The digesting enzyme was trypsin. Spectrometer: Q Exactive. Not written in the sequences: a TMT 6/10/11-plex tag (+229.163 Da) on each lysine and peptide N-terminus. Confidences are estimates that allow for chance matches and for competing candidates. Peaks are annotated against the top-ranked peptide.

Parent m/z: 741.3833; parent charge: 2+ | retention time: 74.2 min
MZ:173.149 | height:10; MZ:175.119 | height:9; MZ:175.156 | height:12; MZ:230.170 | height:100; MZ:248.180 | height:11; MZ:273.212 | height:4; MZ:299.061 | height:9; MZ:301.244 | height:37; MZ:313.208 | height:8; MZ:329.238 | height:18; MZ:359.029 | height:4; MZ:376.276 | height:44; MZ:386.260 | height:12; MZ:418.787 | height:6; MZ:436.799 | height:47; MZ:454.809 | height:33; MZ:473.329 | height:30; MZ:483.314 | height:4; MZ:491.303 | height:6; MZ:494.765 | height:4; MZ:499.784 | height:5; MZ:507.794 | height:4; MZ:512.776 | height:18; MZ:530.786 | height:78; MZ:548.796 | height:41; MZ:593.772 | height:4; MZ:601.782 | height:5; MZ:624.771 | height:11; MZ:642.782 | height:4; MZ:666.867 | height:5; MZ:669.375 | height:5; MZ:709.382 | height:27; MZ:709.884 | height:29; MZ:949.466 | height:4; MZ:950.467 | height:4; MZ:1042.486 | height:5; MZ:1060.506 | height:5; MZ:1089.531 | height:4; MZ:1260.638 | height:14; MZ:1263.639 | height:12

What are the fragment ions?
- y1, 376.276
- y2, 491.303
- y6, 949.466
- b1, 329.238
- b2, 386.260
- y8-CH4SO, 1089.531
- b5-CH4SO, 669.375
- b8-CH4SO, 1042.486
- a1, 301.244
- parent-CH4SO²⁺, 709.382
- whole tag, 230.170
- parent-CH4SO²⁺ iso1, 709.884
- y6 iso1, 950.467

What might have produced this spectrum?
VGM[Oxidation]AEEEDK
Certainty: high, 99%
Other candidates: none found

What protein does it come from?
Uncharacterized protein AT4g17720 (dl4895c, O23612), residues 245 to 253 (not unique: other genes encoding it, 4).

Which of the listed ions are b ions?
b1 and b2.

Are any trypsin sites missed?
Count: 0.

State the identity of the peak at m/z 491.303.
Identity of m/z 491.303: y2 - the last 2 residues (DK), charge 1+.